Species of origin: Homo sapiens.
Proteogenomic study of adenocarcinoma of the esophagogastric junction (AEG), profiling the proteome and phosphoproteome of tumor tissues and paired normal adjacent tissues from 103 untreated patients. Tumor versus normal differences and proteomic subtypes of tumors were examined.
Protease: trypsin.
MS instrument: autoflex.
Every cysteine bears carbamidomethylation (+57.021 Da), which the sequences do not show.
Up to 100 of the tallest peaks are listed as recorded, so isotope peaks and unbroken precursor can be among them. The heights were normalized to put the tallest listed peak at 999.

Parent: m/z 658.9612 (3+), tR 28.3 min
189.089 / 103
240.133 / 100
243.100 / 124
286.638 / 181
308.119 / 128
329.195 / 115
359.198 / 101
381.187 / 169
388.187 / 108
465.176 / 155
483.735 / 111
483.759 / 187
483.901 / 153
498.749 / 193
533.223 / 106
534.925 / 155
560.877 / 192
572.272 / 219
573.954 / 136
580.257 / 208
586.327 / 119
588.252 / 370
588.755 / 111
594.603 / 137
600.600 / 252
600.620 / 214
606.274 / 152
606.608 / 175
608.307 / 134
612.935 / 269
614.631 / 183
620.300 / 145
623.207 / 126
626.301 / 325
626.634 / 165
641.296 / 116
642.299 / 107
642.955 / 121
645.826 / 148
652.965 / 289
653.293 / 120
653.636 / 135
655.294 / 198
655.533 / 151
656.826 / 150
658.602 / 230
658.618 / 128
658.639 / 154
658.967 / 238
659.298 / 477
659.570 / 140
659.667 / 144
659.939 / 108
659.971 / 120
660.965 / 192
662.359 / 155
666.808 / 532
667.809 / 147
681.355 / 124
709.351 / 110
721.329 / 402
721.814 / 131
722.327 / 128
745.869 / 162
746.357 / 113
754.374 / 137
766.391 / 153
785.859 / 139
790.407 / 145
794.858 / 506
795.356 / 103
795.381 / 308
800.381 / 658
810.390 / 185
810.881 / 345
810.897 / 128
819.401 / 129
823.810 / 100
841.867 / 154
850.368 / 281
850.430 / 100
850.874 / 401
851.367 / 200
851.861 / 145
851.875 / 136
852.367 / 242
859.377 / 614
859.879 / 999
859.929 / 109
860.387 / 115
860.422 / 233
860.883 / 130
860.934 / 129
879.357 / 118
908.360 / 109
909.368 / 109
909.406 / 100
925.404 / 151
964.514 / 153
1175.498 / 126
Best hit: GTVEEQRPPELS[Phospho]PGAGDR
Estimated confidence: fairly high, 90%
Lower-ranked matches: none
PTMs: phosphorylation on S12
Theoretical neutral mass: 1973.8844 Da
Error: -11.4 ppm
Intensity explained: 45%
Bond coverage: 6 of 17
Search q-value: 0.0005
From protein: Leucine-rich repeat and calponin homology domain-containing protein 4 (LRCH4, O75427)
Location: 369-386
Measured neutral mass: 1973.862 Da
Order taken from the database: G1-T2, E5-R7, P8-E10, L11-S12, P13-R18
Fragment ions:
572.272  y6+
286.638  y6++
852.367  y8+
1175.498  y11+
588.252  y11++
794.858  y14++
859.377  y15++
606.274  y16+++
800.381  b7+
641.296  y7-H3PO4+
754.374  y8-H3PO4+
681.355  y13-H3PO4++
721.329  y13-H2O++
721.814  y13-NH3++
745.869  y14-H3PO4++
785.859  y14-H2O++
810.390  y15-H3PO4++
850.368  y15-H2O++
850.874  y15-NH3++
859.929  y16-H3PO4++
240.133  b3-H2O+
626.301  prec-H3PO4+++
652.965  prec-H2O+++
658.967  prec+++
588.755  y11++ 13C
606.608  y16+++ 13C
626.634  prec-H3PO4+++ 13C
659.298  prec+++ 13C
795.356  y14++ 13C
810.897  y15-H3PO4++ 13C
859.879  y15++ 13C
860.387  y15++ 13C2
860.883  y15++ 13C3